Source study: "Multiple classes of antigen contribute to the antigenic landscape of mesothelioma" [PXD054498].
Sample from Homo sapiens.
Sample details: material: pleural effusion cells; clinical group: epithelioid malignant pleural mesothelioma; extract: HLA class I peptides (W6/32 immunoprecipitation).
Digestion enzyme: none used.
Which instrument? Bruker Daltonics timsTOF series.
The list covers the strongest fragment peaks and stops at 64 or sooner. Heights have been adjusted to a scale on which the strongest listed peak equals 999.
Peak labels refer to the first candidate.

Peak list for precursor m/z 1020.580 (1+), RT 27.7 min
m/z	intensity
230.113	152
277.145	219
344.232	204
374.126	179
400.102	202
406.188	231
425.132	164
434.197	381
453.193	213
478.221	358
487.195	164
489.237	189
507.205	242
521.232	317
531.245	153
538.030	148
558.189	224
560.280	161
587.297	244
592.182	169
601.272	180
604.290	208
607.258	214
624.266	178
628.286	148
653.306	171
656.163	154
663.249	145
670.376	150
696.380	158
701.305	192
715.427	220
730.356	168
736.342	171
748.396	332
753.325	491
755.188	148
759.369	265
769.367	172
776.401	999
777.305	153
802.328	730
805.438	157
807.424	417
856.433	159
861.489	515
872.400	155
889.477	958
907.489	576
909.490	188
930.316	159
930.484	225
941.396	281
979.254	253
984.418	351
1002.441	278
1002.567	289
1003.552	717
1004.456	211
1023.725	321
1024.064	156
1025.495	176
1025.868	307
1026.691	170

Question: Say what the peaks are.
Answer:
* 715.43 = y6
* 434.20 = b4
* 521.23 = b5
* 776.40 = b7
* 889.48 = b8
* 861.49 = y7-NH3
* 759.37 = b7-NH3
* 748.40 = a7
* 1002.57 = parent-H2O
* 1003.55 = parent-NH3
* 478.22 = internal YQSV

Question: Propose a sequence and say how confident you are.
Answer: AAYQSVRIL
Estimated confidence: fairly confident, 95%

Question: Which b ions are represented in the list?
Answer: b4, b5, b7 and b8.

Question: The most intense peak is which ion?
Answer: For m/z 776.401, the assignment is b7: the first 7 residues (AAYQSVR), charge 1+.

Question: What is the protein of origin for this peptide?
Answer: Sialate O-acetylesterase (SIAE, Q9HAT2), residues 147 to 155.

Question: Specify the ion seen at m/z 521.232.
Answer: The signal at m/z 521.232 is annotated b5: the first 5 residues (AAYQS), charge 1+.